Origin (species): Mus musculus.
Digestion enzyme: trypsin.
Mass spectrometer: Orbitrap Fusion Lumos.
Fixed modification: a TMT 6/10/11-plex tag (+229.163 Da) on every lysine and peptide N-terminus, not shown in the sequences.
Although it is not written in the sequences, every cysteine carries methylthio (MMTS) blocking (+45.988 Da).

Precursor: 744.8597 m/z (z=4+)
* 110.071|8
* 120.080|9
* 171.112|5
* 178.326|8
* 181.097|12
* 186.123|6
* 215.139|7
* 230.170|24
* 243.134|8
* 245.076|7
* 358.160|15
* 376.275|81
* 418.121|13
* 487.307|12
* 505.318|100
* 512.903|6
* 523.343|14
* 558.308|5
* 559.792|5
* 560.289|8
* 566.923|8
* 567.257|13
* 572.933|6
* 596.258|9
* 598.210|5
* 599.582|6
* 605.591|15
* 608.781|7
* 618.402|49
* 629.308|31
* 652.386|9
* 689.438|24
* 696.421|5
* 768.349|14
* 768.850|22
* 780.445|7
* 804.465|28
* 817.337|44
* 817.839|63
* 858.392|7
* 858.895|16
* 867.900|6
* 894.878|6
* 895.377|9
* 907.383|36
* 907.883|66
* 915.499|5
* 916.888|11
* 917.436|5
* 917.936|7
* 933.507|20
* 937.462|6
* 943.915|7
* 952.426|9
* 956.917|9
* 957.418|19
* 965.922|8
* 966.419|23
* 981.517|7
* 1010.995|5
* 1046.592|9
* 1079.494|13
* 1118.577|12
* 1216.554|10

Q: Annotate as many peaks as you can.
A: 376.275 = y1; 505.318 = y2; 618.402 = y3; 689.438 = y4; 804.465 = y5; 933.507 = y6; 1046.592 = y7; 560.289 = b3; 895.377 = b6; 966.419 = b7; 1079.494 = b8; 1216.554 = b9; 608.781 = b9^2; 817.337 = b13^2; 965.922 = b16^2; 487.307 = y2-H2O; 915.499 = y6-H2O; 629.308 = b4-H3PO4; 981.517 = b8-H3PO4; 1118.577 = b9-H3PO4; 559.792 = b9-H3PO4^2; 768.349 = b13-H3PO4^2; 907.383 = b15-H2O^2; 956.917 = b16-H2O^2; 957.418 = b16-NH3^2; 215.139 = int IE-CO; 243.134 = int IE; 245.076 = int ED; 358.160 = int IED; 418.121 = int PCGN; 110.071 = imm H; 230.170 = whole tag; 768.850 = b13-H3PO4^2 13C; 817.839 = b13^2 13C; 907.883 = b15-H2O^2 13C

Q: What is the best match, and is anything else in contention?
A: NSES[Phospho]PAAIHPCGNPTVIEDALEK
Confidence: 98%

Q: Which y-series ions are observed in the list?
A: y1, y2, y3, y4, y5, y6 and y7.